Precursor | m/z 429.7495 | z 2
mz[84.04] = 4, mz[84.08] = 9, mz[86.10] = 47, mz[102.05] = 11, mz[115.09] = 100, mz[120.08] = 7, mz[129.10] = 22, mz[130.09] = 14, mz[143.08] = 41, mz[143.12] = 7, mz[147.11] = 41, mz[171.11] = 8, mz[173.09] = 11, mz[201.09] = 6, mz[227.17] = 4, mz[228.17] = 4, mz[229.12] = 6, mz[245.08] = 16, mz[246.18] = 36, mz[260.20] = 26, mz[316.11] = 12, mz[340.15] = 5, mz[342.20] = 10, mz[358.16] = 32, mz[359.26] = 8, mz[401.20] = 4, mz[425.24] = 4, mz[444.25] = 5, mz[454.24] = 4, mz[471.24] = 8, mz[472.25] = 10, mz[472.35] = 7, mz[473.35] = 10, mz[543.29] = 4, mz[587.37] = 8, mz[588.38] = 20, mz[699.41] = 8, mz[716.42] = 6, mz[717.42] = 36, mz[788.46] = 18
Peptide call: AAEDLIVK, probability 99%
Chemical formula: C38H67N9O13 | Intensity explained: 73% | Source protein: Thiamine thiazole synthase, chloroplastic (THI1, Q38814) | Location: 186-193 | Precursor neutral mass: 857.484 Da | Termini: one end was not made by the enzyme
Identified fragments:
147.11,y1
246.18,y2
359.26,y3
472.35,y4
587.37,y5
716.42,y6
143.08,b2
129.10,y1-H2O
130.09,y1-NH3
228.17,y2-H2O
115.09,a2
173.09,internal-AE-CO
201.09,internal-AE
227.17,internal-LI
229.12,internal-DL
245.08,internal-ED
316.11,internal-AED
340.15,internal-EDL-H2O
342.20,internal-DLI
358.16,internal-EDL
471.24,internal-EDLI
84.04,imm. E-H2O
84.08,imm. K-NH3
86.10,imm. L/I
102.05,imm. E

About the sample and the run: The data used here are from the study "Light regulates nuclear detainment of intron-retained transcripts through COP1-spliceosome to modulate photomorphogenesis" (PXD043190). Sample source (organism): Arabidopsis thaliana. Experimental condition: genotype: DCS2 overexpression (YFP tag); treatment: immunoprecipitation bait DCS2 (YFP tag). Cleaved with trypsin. Mass spectrometer Orbitrap Fusion, fragmentation HCD.